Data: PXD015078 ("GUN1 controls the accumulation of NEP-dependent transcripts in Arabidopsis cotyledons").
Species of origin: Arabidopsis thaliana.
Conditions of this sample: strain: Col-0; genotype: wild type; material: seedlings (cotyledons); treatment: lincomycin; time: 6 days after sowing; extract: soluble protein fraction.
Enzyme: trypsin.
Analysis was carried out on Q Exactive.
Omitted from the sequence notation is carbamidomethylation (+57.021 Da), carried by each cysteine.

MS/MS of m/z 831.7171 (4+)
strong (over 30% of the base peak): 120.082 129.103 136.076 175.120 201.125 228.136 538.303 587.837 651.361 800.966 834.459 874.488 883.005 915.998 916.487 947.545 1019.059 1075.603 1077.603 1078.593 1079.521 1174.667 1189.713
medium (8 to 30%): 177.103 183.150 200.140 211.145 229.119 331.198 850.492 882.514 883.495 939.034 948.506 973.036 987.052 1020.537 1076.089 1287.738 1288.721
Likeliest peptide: DIIQNHLLQVLCLVAM[+15.9949]EKPISLKPEHIR (90%)
Formula: C148H251N41O41S2 | Theoretical neutral mass: 3322.8258 Da | Precursor mass error: +4.1 ppm | Bond coverage: 10 of 27 | Measured neutral mass: 3322.839 Da
What each peak is: y1 (175.120); y5 (651.361); y10 (1189.713); y16 2+ (939.034); y17 2+ (1019.059); b2 (229.119); b7 (834.459); b8 (947.545); b9 (1075.603); b9 2+ (538.303); b10 (1174.667); b10 2+ (587.837); b11 (1287.738); a2 (201.125); PI-CO internal (183.150); QV-CO internal (200.140); PI internal (211.145); QV internal (228.136)